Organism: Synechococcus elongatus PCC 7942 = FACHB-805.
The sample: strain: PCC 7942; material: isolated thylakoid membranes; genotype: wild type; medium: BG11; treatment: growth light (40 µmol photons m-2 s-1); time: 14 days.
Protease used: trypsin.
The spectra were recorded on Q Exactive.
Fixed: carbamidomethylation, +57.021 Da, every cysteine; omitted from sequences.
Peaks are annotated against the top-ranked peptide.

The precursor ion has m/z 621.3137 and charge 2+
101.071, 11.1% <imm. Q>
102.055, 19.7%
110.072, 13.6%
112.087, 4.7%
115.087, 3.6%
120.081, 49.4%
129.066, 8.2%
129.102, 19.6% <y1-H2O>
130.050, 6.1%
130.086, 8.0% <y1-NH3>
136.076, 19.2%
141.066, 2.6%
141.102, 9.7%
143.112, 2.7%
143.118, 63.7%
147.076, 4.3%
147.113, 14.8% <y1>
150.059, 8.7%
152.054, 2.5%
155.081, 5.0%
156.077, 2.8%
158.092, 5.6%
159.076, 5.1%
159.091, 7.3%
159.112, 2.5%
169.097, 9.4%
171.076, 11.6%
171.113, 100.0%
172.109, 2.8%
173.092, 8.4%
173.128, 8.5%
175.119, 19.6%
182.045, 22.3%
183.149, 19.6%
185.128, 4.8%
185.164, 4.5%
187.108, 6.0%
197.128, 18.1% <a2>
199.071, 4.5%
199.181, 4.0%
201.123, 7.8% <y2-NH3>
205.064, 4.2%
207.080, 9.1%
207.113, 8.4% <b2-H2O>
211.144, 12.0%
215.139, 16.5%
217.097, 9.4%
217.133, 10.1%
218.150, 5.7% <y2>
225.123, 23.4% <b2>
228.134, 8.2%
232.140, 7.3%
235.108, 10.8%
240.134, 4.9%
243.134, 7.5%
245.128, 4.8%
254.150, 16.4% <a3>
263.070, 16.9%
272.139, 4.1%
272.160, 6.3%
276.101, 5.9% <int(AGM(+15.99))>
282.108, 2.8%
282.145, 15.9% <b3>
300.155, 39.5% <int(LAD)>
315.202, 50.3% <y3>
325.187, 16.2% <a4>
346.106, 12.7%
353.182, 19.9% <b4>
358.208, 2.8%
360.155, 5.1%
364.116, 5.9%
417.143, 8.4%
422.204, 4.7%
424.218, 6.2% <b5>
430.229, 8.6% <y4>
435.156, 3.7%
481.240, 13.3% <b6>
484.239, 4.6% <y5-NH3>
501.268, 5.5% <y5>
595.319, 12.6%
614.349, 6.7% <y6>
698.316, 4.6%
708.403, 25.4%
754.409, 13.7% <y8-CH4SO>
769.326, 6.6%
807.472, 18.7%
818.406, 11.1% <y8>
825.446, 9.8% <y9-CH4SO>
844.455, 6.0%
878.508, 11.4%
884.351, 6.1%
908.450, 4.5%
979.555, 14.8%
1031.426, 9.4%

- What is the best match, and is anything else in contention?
  (-17.03)-QLGAAGM(+15.99)LADPAK
Certainty: 0.99
Runners-up: none
Likely co-fragmented peptide: DM(+15.99)TAVISVSFR [z=2] - y1 = 175.119 | b2 = 263.070 | b3 = 364.116 | b4 = 435.156 | y5 = 595.319 | y6 = 708.403 | y7 = 807.472 | y8 = 878.508 | y9 = 979.555